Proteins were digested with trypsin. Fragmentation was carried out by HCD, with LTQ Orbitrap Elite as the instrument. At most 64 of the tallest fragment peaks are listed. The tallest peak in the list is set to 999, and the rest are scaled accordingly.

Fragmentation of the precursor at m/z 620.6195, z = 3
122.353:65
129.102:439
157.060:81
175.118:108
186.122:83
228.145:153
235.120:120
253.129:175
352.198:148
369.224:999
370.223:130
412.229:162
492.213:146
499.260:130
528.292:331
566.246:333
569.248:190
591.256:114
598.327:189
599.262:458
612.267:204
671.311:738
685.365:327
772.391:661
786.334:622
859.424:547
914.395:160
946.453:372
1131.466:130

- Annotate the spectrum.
  175.118 → y1+
369.224 → y3+
598.327 → y5+
685.365 → y6+
772.391 → y7+
859.424 → y8+
946.453 → y9+
228.145 → b2+
412.229 → b4+
499.260 → b5+
671.311 → b7+
786.334 → b8+
914.395 → b9+
352.198 → y3-NH3+
492.213 → b10-H2O++

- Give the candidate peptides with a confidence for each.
  RAPSSGDDQSSSSTQPPR
How sure: confident
Other candidates: n/a

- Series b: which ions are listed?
  b2, b4, b5, b7, b8 and b9.

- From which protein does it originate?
  Chromatin remodeling regulator CECR2 (CECR2, Q9BXF3), residues 602 to 619.